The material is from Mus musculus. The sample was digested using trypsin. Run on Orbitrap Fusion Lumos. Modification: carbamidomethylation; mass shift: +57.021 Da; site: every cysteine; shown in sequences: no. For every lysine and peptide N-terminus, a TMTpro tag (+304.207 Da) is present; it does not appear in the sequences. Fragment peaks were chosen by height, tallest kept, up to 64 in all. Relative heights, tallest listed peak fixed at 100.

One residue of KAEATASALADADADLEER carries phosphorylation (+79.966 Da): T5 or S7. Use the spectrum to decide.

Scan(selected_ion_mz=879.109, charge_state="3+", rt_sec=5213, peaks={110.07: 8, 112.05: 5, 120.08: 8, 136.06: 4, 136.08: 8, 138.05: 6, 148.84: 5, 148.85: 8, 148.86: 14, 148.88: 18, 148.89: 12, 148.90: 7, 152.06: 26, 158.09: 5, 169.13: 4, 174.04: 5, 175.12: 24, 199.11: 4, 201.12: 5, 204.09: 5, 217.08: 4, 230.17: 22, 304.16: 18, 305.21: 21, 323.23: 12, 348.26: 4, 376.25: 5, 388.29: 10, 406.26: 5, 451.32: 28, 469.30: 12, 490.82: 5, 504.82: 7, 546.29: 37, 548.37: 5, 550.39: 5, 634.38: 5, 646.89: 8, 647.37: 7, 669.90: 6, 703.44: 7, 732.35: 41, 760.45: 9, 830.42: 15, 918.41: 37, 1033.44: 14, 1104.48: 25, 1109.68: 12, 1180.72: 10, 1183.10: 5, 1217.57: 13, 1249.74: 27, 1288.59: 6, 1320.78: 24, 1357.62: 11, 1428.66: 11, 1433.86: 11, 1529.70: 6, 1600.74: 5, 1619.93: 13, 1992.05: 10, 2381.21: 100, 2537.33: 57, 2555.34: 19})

The modification is assigned to S7: KAEATAS(ph)ALADADADLEER. Modification at S7 explains b5 at 1109.68 and b6 at 1180.72; modification at T5 does not.

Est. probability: 98%
Fragment ions: 158.09: y1-NH3, 175.12: y1, 304.16: y2, 305.21: tag ion, 469.30: b3^2, 504.82: b4^2, 546.29: y4, 732.35: y6, 918.41: y8, 1033.44: y9, 1104.48: y10, 1109.68: b5, 1180.72: b6, 1217.57: y11, 1249.74: b7-H3PO4, 1288.59: y12, 1320.78: b8-H3PO4, 1357.62: y13-H3PO4, 1428.66: y14-H3PO4, 1433.86: b9-H3PO4, 1529.70: y15-H3PO4, 1600.74: y16-H3PO4, 1619.93: b11-H3PO4, 1992.05: b15-H3PO4